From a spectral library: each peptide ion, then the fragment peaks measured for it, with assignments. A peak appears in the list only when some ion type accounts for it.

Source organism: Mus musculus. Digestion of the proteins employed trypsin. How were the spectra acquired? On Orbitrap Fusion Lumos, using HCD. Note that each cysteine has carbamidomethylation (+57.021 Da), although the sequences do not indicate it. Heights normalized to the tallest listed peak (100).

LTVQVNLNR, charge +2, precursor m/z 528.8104
101.071 18 immonium Q
175.119 79 y1
187.144 51 a2
197.128 49 b2-H2O
215.139 75 b2
296.196 15 b3-H2O
516.288 40 y4
615.355 71 y5
743.416 100 y6
842.480 58 y7
Confidence in the match: 99%